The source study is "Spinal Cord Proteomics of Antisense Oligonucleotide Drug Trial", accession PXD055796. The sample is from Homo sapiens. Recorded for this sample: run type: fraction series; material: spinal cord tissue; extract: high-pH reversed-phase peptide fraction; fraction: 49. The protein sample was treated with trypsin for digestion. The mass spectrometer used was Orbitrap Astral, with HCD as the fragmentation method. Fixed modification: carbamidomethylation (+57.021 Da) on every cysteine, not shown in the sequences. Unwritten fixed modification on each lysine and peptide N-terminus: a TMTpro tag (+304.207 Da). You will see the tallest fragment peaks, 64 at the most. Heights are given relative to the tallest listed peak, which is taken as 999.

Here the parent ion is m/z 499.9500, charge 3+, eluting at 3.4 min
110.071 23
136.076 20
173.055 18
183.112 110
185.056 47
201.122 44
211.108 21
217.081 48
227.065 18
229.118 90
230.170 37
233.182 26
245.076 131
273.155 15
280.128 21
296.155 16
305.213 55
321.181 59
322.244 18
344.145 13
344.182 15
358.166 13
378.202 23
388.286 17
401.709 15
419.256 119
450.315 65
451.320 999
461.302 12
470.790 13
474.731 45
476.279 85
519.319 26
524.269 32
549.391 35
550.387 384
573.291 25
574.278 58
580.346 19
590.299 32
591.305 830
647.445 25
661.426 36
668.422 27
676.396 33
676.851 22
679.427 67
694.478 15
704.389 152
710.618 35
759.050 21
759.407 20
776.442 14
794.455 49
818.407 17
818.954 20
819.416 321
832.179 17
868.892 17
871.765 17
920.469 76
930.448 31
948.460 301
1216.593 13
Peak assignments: {"y1 +K": 451.320, "y2 +V": 550.387, "y3 +E": 679.427, "y4 +D": 794.455, "b1 +N": 419.256, "b2 +G": 476.279, "b3 +D": 591.305, "b4 +L": 704.389, "b5 +D": 819.416, "b6 +E": 948.460, "y3-H2O": 661.426, "y4-H2O": 776.442, "b3-H2O": 573.291, "b3-NH3": 574.278, "b6-H2O": 930.448, "a4": 676.396, "a6": 920.469, "int. GD": 173.055, "int. DL-CO": 201.122, "int. DE-CO": 217.081, "int. DE-H2O": 227.065, "int. DL": 229.118, "int. DE": 245.076, "int. DLD": 344.145, "intact tag": 305.213}
Likeliest peptide: NGDLDEVK (99%)
Modified residues: only the fixed ones
Calculated mass: 1496.8332 Da
Share of listed intensity explained: 79%
Backbone bonds with an ion: 7 of 7
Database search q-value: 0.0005
From protein: Myotrophin (MTPN, P58546)
Position in protein: 12-19
Organism: Homo sapiens
Residues whose order the peaks leave open: none